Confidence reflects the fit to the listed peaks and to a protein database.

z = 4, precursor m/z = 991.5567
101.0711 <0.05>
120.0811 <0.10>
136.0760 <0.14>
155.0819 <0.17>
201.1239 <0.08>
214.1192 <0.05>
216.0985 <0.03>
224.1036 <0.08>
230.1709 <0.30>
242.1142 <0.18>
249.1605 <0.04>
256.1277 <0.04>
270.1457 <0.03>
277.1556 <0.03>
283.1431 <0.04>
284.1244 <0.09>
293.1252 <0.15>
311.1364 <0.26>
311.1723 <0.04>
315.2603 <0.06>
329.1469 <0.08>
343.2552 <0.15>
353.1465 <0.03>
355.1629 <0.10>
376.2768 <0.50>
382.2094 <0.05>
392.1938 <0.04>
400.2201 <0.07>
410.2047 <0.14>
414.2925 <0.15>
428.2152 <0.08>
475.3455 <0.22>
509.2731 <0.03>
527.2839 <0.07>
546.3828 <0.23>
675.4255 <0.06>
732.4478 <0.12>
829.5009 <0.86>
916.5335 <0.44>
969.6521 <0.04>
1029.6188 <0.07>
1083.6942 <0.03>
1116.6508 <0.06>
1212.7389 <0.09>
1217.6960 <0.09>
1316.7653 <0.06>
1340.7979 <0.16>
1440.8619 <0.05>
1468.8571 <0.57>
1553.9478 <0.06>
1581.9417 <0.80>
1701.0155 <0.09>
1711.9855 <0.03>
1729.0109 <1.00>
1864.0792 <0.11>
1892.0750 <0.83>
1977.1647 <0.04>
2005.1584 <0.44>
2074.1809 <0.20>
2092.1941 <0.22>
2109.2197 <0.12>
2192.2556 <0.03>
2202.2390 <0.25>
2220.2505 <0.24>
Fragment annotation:
* 101.0711 = immonium Q
* 120.0811 = immonium F
* 136.0760 = immonium Y
* 155.0819 = internal-PG
* 201.1239 = internal-IS
* 216.0985 = internal-SQ
* 224.1036 = internal-PGS-H2O
* 230.1709 = whole tag
* 242.1142 = internal-PGS
* 249.1605 = internal-YI-CO
* 270.1457 = internal-APT
* 277.1556 = internal-YI
* 283.1431 = internal-QPG
* 284.1244 = internal-PGE
* 315.2603 = a1
* 329.1469 = internal-PGSS
* 343.2552 = b1
* 355.1629 = internal-PGEA
* 376.2768 = y1
* 414.2925 = b2
* 428.2152 = internal-PGSSV
* 475.3455 = y2
* 527.2839 = internal-PGSSVV
* 546.3828 = y3
* 675.4255 = y4
* 732.4478 = y5
* 829.5009 = y6
* 916.5335 = y7
* 969.6521 = b5
* 1029.6188 = y8
* 1083.6942 = b6
* 1116.6508 = y9
* 1212.7389 = b7
* 1217.6960 = y10
* 1316.7653 = y11
* 1340.7979 = b8
* 1440.8619 = a9
* 1468.8571 = b9
* 1553.9478 = a10
* 1581.9417 = b10
* 1701.0155 = a11
* 1711.9855 = b11-NH3
* 1729.0109 = b11
* 1864.0792 = a12
* 1892.0750 = b12
* 1977.1647 = a13
* 2005.1584 = b13
* 2074.1809 = b14-H2O
* 2092.1941 = b14
* 2192.2556 = a15
* 2202.2390 = b15-H2O
* 2220.2505 = b15
Peptide call: [TMT6plex]-IAPTK[TMT6plex]NEQQLFYISQPGSSVVTSLSPGEAVK[TMT6plex] 0.99
Chemical formula: C170[13C]12H295N40[15N]3O54; Calculated monoisotopic mass: 3962.1973 Da; Precursor error: +0.1 ppm; Explained intensity: 91%; Bond coverage: 24 of 30; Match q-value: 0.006; Protein: Double-strand break repair protein MRE11 (MRE11, P49959); Measured neutral mass: 3962.198 Da; Stretches of unproven order: P3-K5, P16-V20

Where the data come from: This sample is of Homo sapiens origin. The sample: strain: iPSC line with NKX2-1 GFP and SFTPC tdTomato reporters; material: iPSC-derived alveolar epithelial type 2 cells; genotype: doxycycline-inducible KRAS G12D in AAVS1; extract: whole proteome; tmt mix: doxycycline vs vehicle. Digestion: trypsin. Acquisition instrument: Q Exactive HF-X. The software merged each recognised isotope cluster into one peak at charge 1.